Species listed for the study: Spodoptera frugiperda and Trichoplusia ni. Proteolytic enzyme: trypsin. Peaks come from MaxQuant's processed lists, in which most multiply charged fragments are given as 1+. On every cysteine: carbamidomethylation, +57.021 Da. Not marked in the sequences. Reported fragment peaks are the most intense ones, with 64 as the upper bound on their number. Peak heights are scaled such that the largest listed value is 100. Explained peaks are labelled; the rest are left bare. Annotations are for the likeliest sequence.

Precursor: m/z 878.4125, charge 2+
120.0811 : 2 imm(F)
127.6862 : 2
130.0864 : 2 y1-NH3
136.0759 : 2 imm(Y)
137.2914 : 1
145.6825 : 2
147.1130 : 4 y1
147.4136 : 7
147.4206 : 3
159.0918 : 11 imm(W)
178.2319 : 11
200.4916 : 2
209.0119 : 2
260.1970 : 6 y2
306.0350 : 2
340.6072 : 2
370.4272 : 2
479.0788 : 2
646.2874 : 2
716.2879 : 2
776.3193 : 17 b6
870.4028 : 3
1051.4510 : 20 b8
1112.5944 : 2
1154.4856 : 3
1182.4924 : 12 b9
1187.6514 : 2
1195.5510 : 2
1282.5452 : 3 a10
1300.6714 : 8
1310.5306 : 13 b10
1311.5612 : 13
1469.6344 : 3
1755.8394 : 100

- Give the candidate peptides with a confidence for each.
  RYPDEDFQMQWLK - 99%

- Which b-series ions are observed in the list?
  b6, b8, b9 and b10.

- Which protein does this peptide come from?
  ethanolamine kinase (LOC113508323, A0A7E5X1P4, Trichoplusia ni), residues 264 to 276.